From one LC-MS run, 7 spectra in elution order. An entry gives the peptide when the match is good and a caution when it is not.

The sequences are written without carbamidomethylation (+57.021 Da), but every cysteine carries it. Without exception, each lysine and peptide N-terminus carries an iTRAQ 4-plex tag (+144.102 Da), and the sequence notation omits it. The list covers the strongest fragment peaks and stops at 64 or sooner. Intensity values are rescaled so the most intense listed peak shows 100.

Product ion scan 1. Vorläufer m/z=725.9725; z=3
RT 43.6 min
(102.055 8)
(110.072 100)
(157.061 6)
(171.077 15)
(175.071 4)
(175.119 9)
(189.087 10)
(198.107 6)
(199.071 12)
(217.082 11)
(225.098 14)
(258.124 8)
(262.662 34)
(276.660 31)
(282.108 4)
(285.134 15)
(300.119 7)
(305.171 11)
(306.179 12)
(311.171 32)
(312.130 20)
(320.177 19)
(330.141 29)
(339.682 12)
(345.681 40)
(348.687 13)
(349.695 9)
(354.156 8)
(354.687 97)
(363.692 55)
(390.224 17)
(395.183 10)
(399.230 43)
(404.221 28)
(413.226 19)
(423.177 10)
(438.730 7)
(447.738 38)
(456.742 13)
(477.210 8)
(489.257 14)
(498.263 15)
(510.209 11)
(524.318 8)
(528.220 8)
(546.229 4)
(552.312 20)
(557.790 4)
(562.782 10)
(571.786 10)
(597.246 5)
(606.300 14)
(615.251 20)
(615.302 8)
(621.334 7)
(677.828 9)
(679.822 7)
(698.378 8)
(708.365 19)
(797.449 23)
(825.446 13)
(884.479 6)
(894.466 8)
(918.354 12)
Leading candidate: RGGHSSVSTESESSS[Phospho]FHSS [outside chance, 30%] / RGGHSSVSTESESS[Phospho]SFHSS [outside chance, 25%] / RGGHSSVSTESES[Phospho]SSFHSS [outside chance, 20%] / RGGHSSVS[Phospho]TESESSSFHSS [outside chance, 10%]
The peaks do not settle the modification site.
Species: Mus musculus
Matched peaks (best match): imm(E) = 102.055; imm(H) = 110.072; int. ST-H2O = 171.077; y2-H2O = 175.071; int. ST = 189.087; int. ES-H2O = 199.071; int. ES = 217.082; int. HS = 225.098; b4++ = 276.660; int. FH = 285.134; b5-H2O++ = 311.171; y3-H2O = 312.130; b5++ = 320.177; y3 = 330.141; b6-H2O++ = 354.687; b6++ = 363.692; b7-H2O++ = 404.221; b7++ = 413.226; b8-H2O++ = 447.738; b8++ = 456.742; y4 = 477.210; b9-H2O++ = 498.263; a4 = 524.318; y5-H3PO4 = 546.229; b4 = 552.312; b10-H2O++ = 562.782; b10++ = 571.786; b11-H2O++ = 606.300; b11++ = 615.302; b5-H2O = 621.334; b12++ = 679.822; b6-H2O = 708.365; a7 = 797.449; b7 = 825.446; b8-H2O = 894.466

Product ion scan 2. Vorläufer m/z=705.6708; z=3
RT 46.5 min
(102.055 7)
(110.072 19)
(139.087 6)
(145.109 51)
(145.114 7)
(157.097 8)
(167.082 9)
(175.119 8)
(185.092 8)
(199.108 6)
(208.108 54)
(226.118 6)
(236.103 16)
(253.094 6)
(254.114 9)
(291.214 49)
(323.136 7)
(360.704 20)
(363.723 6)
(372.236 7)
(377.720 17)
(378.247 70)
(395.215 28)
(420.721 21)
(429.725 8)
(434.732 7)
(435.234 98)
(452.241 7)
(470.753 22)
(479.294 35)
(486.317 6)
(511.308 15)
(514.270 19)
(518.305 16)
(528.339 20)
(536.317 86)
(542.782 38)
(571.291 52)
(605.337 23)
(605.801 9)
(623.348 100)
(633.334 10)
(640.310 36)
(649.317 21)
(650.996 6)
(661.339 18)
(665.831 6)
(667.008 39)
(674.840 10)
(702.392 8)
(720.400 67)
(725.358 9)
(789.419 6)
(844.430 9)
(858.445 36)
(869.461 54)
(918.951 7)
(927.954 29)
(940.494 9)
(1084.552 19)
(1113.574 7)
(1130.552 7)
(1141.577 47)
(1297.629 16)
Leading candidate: VQRPEDASGGSS[Phospho]PSGTSK [probable, 95%]
Formula: C77[13C]6H140N25[15N]2O35P
Matched intensity: 71%
Backbone bonds with an ion: 14 of 17
Species: Mus musculus
Order not fixed by the main ion series: V1-Q2, P4-E5, S11-S12
Matched peaks: imm(E) = 102.055; tag ion = 145.109; int. PS-CO = 157.097; int. PS-H2O = 167.082; int. PS = 185.092; y1 = 291.214; y6++ = 360.704; b2 = 372.236; b5++ = 377.720; y2 = 378.247; y7-H3PO4++ = 395.215; b6++ = 435.234; b7++ = 470.753; y3 = 479.294; b3-NH3 = 511.308; b8++ = 514.270; y4-H2O = 518.305; b3 = 528.339; y4 = 536.317; b9++ = 542.782; b10++ = 571.291; y5-H2O = 605.337; b11-H2O++ = 605.801; y5 = 623.348; b12-H3PO4++ = 649.317; y6-H2O = 702.392; y6 = 720.400; y7-H3PO4 = 789.419; b6 = 869.461; b7 = 940.494; b9 = 1084.552; a10 = 1113.574; b10 = 1141.577; b12-H3PO4 = 1297.629

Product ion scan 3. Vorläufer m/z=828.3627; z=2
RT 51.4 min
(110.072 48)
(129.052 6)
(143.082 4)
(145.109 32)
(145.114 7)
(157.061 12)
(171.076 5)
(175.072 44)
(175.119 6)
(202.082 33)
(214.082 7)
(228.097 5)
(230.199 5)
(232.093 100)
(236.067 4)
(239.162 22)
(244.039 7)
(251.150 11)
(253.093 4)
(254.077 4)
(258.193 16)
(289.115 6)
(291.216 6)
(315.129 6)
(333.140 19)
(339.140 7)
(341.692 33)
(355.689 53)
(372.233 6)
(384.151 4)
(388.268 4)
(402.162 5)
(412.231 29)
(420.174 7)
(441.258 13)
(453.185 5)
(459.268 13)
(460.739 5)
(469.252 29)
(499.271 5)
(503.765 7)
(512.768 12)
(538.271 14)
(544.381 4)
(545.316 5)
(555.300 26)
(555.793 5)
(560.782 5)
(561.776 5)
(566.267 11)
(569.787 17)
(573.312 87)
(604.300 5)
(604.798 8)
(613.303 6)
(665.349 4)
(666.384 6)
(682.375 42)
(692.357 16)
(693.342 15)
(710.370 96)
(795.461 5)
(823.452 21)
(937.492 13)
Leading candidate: INSNHINSNSTGS[Phospho]S [uncertain, 55%] / INSNHINSNSTGSS[Phospho] [outside chance, 30%] / INSNHINSNST[Phospho]GSS [outside chance, 5%] / INSNHINSNS[Phospho]TGSS [outside chance, 5%]
The peaks do not settle the modification site.
Species: Mus musculus
Matched peaks (best match): imm(H) = 110.072; tag ion = 145.109; y2-H3PO4 = 175.072; int. NS = 202.082; a1 = 230.199; y3-H3PO4 = 232.093; int. HI = 251.150; b1 = 258.193; int. SNS = 289.115; y4-H3PO4 = 333.140; int. SNH = 339.140; b2 = 372.233; y5-H3PO4 = 420.174; b3-H2O = 441.258; int. NSNH = 453.185; b3 = 459.268; b7-NH3++ = 460.739; b7++ = 469.252; b8-H2O++ = 503.765; b8++ = 512.768; a4 = 545.316; b4-H2O = 555.300; b9-H2O++ = 560.782; b9++ = 569.787; b4 = 573.312; b10-H2O++ = 604.300; b10-NH3++ = 604.798; b10++ = 613.303; a5 = 682.375; b5-H2O = 692.357; b5-NH3 = 693.342; b5 = 710.370; a6 = 795.461; b6 = 823.452; b7 = 937.492

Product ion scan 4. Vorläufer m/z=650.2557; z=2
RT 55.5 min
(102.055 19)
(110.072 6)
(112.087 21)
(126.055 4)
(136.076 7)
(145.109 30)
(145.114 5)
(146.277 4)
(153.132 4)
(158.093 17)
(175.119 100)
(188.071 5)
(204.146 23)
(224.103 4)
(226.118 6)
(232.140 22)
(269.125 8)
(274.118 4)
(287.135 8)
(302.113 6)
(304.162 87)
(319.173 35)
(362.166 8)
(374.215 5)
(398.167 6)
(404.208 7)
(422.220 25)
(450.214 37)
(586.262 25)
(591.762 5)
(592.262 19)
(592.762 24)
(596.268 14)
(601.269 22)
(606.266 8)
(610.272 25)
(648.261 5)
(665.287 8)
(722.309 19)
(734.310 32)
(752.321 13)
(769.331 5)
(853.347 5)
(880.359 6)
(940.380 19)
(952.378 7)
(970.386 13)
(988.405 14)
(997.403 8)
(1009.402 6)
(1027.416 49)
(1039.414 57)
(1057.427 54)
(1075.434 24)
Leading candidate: SSMSS[Phospho]YEER [probable, 95%]
Formula: C46[13C]3H79N13[15N]O23PS
Matched intensity: 56%
Backbone bonds with an ion: 6 of 8
Species: Mus musculus
Order not fixed by the main ion series: S4-S5, Y6-E7
Matched peaks: imm(E) = 102.055; imm(R-NH3) = 112.087; imm(Y) = 136.076; tag ion = 145.109; y1-NH3 = 158.093; y1 = 175.119; a1 = 204.146; b1 = 232.140; y2-NH3 = 287.135; y2 = 304.162; b2 = 319.173; a3 = 422.220; b3 = 450.214; y4 = 596.268; precursor-H3PO4++ = 601.269; b5-H3PO4 = 606.266; y5-H3PO4 = 665.287; y6-H3PO4 = 752.321; b6-H3PO4 = 769.331; y8-H3PO4 = 970.386; b8-H3PO4 = 1027.416

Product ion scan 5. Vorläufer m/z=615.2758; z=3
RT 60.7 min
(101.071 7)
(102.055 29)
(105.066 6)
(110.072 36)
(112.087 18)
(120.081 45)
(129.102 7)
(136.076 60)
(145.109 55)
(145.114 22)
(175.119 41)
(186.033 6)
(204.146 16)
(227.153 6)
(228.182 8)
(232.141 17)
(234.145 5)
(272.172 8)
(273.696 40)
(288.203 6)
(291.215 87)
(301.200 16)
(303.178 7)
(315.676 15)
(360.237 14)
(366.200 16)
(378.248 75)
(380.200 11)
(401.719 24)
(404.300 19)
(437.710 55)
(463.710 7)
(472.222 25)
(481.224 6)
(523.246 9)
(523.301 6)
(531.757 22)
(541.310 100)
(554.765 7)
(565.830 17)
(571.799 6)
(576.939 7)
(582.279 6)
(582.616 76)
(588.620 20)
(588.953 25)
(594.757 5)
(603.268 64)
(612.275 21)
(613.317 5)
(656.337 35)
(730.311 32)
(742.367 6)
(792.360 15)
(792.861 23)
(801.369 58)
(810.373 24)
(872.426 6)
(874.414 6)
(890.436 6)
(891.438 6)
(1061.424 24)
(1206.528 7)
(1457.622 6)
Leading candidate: SQNREDS[Phospho]FDYSK [secure, 99%]
Formula: C69[13C]6H115N20[15N]2O30P
Matched intensity: 57%
Backbone bonds with an ion: 8 of 11
Species: Mus musculus
Order not fixed by the main ion series: Q2-R4, S7-F8
Matched peaks: imm(Q) = 101.071; imm(E) = 102.055; imm(R-NH3) = 112.087; imm(F) = 120.081; imm(Y) = 136.076; tag ion = 145.109; a1 = 204.146; b1 = 232.141; y1 = 291.215; b4++ = 315.676; y2-H2O = 360.237; y2 = 378.248; b5++ = 380.200; b6++ = 437.710; b7-H3PO4++ = 472.222; y3-H2O = 523.301; y3 = 541.310; precursor-H3PO4+++ = 582.616; b9-H3PO4++ = 603.268; b4-NH3 = 613.317; y4 = 656.337; b5-NH3 = 742.367; y6-H3PO4 = 872.426; b6 = 874.414

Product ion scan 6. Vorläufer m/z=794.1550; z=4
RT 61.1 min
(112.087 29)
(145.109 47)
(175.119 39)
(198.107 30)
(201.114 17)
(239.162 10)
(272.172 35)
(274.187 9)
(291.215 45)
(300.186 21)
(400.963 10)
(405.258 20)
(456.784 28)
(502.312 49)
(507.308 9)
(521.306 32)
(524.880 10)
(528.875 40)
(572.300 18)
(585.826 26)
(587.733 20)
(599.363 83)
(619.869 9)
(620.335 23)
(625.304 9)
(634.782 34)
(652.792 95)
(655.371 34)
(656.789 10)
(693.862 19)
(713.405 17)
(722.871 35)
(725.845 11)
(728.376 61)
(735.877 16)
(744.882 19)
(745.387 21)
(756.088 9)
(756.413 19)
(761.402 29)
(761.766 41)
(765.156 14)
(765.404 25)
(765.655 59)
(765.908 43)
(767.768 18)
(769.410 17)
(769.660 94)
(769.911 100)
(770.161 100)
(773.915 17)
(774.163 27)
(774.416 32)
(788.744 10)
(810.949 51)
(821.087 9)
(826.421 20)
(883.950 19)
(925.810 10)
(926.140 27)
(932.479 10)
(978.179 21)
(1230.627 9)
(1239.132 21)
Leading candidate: RPNKQEESES[Phospho]PVDRPLTENPPNK [probable, 95%]
Formula: C123[13C]9H218N38[15N]3O47P
Matched intensity: 49%
Backbone bonds with an ion: 11 of 22
Species: Mus musculus
Order not fixed by the main ion series: R1-Q5, S8-E9, P11-D13, R14-E18
Matched peaks: imm(R-NH3) = 112.087; tag ion = 145.109; y1-NH3 = 274.187; y1 = 291.215; y4++ = 300.186; y2 = 405.258; b5++ = 456.784; y3 = 502.312; b6++ = 521.306; b7++ = 585.826; y4 = 599.363; b8-H2O++ = 620.335; y10++ = 655.371; b9++ = 693.862; y5 = 713.405; b10-H3PO4++ = 728.376; precursor-H3PO4++++ = 769.660; precursor-H3PO4++++ iso1 = 769.911; precursor-H3PO4++++ iso2 = 770.161; y13++ = 810.949; b13-H3PO4++ = 883.950; b19-H3PO4++ = 1239.132

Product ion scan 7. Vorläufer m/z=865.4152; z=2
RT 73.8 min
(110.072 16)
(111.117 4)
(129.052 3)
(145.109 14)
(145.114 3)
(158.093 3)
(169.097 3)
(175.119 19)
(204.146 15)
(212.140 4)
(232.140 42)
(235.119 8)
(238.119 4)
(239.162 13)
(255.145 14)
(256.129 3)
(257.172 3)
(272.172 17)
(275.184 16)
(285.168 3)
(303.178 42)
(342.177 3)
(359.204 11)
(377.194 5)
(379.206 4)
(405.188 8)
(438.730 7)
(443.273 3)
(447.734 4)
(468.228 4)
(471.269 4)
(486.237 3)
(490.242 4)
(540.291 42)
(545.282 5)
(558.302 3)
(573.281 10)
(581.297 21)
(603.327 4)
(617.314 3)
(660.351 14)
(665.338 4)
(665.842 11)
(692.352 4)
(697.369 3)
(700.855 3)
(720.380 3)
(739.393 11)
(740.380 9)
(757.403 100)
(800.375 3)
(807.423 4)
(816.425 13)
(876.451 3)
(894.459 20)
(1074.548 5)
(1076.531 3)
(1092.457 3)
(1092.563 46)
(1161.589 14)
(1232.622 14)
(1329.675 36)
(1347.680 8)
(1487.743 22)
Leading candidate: SAPAS[Phospho]PTHPGLMSPR [probable, 95%]
Formula: C68[13C]3H117N21[15N]O24PS
Matched intensity: 81%
Backbone bonds with an ion: 12 of 14
Species: Mus musculus
Order not fixed by the main ion series: P3-A4, P6-T7
Matched peaks: imm(H) = 110.072; tag ion = 145.109; y1-NH3 = 158.093; int. AP = 169.097; y1 = 175.119; a1 = 204.146; b1 = 232.140; int. HP = 235.119; y2-NH3 = 255.145; y2 = 272.172; a2 = 275.184; b2-H2O = 285.168; b2 = 303.178; y3-NH3 = 342.177; y3 = 359.204; y7++ = 379.206; y8-H2O++ = 438.730; a4 = 443.273; y8++ = 447.734; b4 = 471.269; int. PGLMS = 486.237; y4 = 490.242; b5-H3PO4 = 540.291; y11-H3PO4++ = 581.297; y5 = 603.327; y6 = 660.351; y13-H3PO4++ = 665.338; y14-H3PO4++ = 700.855; y7-H2O = 739.393; y7-NH3 = 740.380; y7 = 757.403; precursor-H3PO4++ = 816.425; y8-H2O = 876.451; y8 = 894.459; y10-H2O = 1074.548; y10 = 1092.563; y11-H3PO4 = 1161.589; y12-H3PO4 = 1232.622; y13-H3PO4 = 1329.675

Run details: The sample was obtained from Mus musculus. Protease: trypsin. Mass spectrometer used: Q Exactive.